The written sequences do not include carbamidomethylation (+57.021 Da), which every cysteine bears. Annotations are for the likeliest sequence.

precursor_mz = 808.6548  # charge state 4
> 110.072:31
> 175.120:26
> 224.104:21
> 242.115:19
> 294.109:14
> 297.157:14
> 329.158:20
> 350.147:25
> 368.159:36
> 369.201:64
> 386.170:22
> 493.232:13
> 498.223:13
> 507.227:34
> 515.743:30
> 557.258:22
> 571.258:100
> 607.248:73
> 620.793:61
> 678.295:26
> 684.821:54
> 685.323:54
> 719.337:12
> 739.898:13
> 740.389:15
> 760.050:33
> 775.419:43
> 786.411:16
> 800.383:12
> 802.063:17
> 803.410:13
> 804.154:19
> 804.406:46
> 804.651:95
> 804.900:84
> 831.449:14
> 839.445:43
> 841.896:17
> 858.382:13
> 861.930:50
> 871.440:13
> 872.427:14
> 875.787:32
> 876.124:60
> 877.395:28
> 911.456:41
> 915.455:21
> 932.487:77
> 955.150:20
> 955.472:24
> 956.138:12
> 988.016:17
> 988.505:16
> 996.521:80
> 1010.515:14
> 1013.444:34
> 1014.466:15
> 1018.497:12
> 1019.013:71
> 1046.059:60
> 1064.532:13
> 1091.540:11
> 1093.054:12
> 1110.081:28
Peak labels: {"y1": 175.120, "y3": 369.201, "y13++": 739.898, "y14++": 775.419, "y15++": 839.445, "y16++": 932.487, "y17++": 996.521, "y18++": 1046.059, "y19++": 1110.081, "y19+++": 740.389, "y23+++": 875.787, "b3": 329.158, "b5": 607.248, "b6": 678.295, "b9": 1013.444, "b9++": 507.227, "b10++": 571.258, "b11++": 620.793, "b12++": 684.821, "b14++": 841.896, "b25+++": 955.150, "b8-H2O": 858.382, "b9-H2O++": 498.223, "parent-H2O++++": 804.154, "parent-NH3++++": 804.406, "immonium H": 110.072, "b12++ iso1": 685.323, "parent-NH3++++ iso1": 804.651, "parent-NH3++++ iso2": 804.900, "y23+++ iso1": 876.124}
Call: RGDYDAPTHQVQWQAQEVVAQARLDGHR
Assignment confidence: 90%
Mods: none; Intensity explained: 65%; Cleavages seen: 12 of 27; Measured neutral mass: 3230.590 Da

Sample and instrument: The origin of the sample is Homo sapiens. Cleaved with trypsin. Fragmented by HCD.